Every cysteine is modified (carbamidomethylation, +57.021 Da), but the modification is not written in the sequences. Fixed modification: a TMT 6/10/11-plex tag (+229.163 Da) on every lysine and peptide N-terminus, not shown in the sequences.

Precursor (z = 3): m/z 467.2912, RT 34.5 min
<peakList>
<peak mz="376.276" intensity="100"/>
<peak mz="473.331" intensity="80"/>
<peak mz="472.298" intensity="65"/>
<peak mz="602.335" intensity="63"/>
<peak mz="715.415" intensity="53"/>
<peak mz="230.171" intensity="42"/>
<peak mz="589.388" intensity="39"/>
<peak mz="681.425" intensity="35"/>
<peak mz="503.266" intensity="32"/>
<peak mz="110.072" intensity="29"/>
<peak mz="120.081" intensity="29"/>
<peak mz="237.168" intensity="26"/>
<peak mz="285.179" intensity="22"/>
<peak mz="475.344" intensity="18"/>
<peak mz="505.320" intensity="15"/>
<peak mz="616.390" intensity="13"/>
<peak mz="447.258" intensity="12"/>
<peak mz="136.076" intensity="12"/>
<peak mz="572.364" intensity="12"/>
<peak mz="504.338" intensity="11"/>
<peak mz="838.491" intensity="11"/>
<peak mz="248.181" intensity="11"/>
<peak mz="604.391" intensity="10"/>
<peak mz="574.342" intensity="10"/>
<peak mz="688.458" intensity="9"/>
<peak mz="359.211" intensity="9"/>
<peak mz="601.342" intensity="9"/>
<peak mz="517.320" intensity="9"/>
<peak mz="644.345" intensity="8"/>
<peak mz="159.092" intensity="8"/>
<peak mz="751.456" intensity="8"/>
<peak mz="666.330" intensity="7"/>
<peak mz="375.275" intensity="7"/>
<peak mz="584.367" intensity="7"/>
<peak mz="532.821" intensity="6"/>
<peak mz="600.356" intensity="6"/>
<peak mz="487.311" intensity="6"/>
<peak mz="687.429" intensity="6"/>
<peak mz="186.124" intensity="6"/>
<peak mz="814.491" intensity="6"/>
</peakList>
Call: EIPLSSAPK
How sure: 0.99
Molecular formula: C58[13C]8H112N12[15N]2O18; Bond coverage: 4 of 8; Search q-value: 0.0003; From protein: Protein SYS1 homolog (Sys1, A6JX85); Stretches of unproven order: P3-A7
Fragment ions: 230.171 = intact tag, 237.168 = y2(2+), 359.211 = b1, 376.276 = y1, 472.298 = b2, 473.331 = y2, 751.456 = b5-H2O, 814.491 = y6-NH3, 838.491 = b6-H2O

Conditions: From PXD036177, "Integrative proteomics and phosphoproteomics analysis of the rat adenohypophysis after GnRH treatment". The sample comes from Rattus norvegicus. Recorded for this sample: material: adenohypophysis; multiplexed conditions: negative control and GnRH (gonadorelin) treated. Peptides were generated by digestion with trypsin. Precursors were fragmented using HCD; instrument: Q Exactive HF.